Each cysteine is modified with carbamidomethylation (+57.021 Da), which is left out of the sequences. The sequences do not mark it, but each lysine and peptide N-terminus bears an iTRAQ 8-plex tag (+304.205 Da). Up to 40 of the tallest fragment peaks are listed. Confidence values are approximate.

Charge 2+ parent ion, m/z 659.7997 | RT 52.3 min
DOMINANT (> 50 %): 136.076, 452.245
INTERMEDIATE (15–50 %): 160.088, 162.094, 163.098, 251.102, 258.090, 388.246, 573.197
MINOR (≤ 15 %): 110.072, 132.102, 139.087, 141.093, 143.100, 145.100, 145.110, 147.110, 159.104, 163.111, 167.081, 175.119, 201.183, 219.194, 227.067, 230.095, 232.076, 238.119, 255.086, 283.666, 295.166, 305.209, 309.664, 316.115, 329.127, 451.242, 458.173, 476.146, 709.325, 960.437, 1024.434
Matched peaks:
132.102	y1 +L
295.166	y2 +Y
452.245	b1 +M[+15.9949]
709.325	b3 +PC
1024.434	b6 +AED
960.437	b6-CH4SO
230.095	internal-PC-CO
232.076	internal-CA
258.090	internal-PC
316.115	internal-AED
329.127	internal-PCA
476.146	internal-CAED
573.197	internal-PCAED
136.076	immonium Y
305.209	intact tag
Best match: M[+15.9949]PCAEDYL
Reliability: 0.95
Mods: oxidation on M1 | Elemental formula: C49[13C]7H87N12[15N]O19S2 | Monoisotopic mass: 1317.5888 Da | Bond coverage: 4 of 7 | Observed mass: 1317.585 Da | Residues the ladder does not order: P2-C3, A4-D6

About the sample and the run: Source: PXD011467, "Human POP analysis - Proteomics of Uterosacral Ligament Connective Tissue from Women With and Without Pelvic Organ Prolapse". Organism(s): Homo sapiens. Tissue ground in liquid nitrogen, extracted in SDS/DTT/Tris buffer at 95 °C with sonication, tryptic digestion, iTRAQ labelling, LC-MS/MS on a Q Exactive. Proteins were digested with trypsin. Spectra were acquired on Q Exactive.